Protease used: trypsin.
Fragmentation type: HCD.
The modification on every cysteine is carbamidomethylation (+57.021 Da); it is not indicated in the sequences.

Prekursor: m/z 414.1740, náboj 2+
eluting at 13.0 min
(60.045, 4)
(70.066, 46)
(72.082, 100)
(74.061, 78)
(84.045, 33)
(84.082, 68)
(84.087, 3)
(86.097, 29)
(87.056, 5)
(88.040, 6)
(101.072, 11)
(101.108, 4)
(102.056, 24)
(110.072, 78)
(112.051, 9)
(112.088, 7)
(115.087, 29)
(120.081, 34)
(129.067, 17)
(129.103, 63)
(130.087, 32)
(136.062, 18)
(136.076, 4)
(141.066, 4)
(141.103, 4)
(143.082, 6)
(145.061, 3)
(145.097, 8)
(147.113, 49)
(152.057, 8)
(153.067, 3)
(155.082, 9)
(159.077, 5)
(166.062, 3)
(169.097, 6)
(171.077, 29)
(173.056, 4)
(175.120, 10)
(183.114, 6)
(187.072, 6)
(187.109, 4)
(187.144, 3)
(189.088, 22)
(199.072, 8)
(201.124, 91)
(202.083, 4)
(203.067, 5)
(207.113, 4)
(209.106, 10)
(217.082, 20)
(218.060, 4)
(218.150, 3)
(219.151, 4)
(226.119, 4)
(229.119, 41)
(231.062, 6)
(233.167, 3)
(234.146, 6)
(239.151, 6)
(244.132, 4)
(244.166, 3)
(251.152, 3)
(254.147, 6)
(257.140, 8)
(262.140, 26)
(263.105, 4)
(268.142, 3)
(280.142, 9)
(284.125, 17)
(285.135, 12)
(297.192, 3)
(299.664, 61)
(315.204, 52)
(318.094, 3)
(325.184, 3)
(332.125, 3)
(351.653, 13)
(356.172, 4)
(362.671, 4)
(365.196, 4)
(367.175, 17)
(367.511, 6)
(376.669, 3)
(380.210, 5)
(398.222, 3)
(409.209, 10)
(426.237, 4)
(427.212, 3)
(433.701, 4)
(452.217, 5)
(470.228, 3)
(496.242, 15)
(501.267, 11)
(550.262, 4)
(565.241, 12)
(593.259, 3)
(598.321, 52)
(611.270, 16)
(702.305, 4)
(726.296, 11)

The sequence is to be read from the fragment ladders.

The precursor, m/z 414.1740 with charge state 2+, has neutral mass 826.333 Da.

We read the y series from the C-terminus, starting from water plus a proton (19.018):
y1 147.113: +128.095 = K
y2 262.140: +115.027 = D
y3 409.209: +147.069 = F
y4 496.242: +87.033 = S
y5 611.270: +115.028 = D
y6 726.296: +115.026 = D
From: last y ion; to: whole peptide (MH+); difference: 101.04 = T

So the match is TDDSFDK, and its mass works out to 826.334 Da.

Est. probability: 99%
Fragment annotation: y1 (147.113), y2 (262.140), y3 (409.209), y4 (496.242), y5 (611.270), y6 (726.296), b2 (217.082), y1-H2O (129.103), y1-NH3 (130.087), y2-H2O (244.132), y5-H2O (593.259), b2-H2O (199.072), a1 (74.061), a2 (189.088), internal DDS (318.094), Imm-S (60.045), Imm-K-NH3 (84.082), Imm-D (88.040), Imm-K (101.108), Imm-F (120.081)